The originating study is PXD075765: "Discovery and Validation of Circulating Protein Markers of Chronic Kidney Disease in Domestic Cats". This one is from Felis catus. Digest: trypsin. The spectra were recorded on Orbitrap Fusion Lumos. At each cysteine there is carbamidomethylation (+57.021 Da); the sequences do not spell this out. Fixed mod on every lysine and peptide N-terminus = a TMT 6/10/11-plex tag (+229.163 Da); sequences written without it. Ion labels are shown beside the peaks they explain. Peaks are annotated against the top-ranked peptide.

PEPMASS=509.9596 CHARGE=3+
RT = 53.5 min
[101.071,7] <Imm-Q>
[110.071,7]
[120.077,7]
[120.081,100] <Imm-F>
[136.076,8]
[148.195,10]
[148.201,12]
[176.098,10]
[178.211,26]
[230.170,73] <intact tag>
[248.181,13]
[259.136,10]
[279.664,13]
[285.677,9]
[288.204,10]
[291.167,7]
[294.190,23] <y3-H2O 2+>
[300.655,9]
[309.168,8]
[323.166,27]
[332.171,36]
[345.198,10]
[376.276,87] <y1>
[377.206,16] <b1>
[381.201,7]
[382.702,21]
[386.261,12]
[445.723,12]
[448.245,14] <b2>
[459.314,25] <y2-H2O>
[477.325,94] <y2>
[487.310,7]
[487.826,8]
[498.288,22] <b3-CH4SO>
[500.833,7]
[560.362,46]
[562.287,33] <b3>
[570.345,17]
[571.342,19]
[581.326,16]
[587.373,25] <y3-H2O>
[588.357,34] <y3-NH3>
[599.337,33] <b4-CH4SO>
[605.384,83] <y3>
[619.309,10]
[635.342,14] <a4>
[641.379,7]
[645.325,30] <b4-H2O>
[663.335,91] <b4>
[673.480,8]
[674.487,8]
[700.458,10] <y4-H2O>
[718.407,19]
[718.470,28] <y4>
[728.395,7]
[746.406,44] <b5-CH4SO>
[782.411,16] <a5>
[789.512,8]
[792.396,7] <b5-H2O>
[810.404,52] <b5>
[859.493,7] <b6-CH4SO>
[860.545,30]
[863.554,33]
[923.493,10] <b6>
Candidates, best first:
1) M[+15.9949]ANTFIQTK	confident, 99%
Precursor error: +2.4 ppm
Explained intensity: 65%
Residues the ladder does not order: none